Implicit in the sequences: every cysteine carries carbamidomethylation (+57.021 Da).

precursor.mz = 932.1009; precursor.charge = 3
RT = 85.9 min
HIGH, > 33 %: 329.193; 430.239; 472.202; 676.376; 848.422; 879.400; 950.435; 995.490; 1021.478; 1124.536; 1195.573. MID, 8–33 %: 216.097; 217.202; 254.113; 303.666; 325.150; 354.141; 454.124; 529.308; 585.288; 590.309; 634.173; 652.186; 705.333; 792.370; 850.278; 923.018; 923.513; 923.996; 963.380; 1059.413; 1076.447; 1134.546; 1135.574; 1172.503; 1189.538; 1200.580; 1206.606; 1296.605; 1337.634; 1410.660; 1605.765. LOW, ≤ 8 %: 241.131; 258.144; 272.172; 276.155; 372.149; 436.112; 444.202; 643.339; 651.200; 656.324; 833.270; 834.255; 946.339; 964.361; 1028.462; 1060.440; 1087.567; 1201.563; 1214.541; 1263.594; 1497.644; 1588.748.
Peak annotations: y9+ 950.44 | y10+ 1021.48 | y8+ 879.40 | int(PSSAE) 472.20 | b8+ 963.38 | y7+ 792.37 | b9+ 1076.45 | b10+ 1189.54 | int(PSSAEL) 585.29 | y16+ 1605.77 | y11+ 1134.55 | b7+ 850.28 | y5+ 590.31 | y6+ 705.33 | b10-NH3+ 1172.50 | b3-H2O+ 354.14 | b9-NH3+ 1059.41 | b8-NH3+ 946.34 | y2-H2O+ 258.14 | y12+ 1263.59 | y2+ 276.16 | y16-NH3+ 1588.75 | b7-NH3+ 833.27 | b3+ 372.15
ID: NQEM(+15.99)SDELILPSSAELAASSDSNIEK
Estimated probability: 99%
Modified residues: oxidation on M4
Molecular formula: C114H188N30O49S
Calculated mass: 2793.2862 Da
Error: -1.9 ppm
Matched intensity: 37%
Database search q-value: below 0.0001
Protein's organism: Streptococcus mutans

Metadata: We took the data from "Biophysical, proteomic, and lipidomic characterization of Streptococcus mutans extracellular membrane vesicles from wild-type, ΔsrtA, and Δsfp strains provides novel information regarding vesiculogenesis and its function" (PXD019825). This sample is of Streptococcus mutans serotype C origin. Recorded for this sample: material: cytoplasmic membrane; medium: Terleckyj defined medium; genotype: wild type. The proteins underwent trypsin digestion. Instrument of acquisition: Q Exactive HF.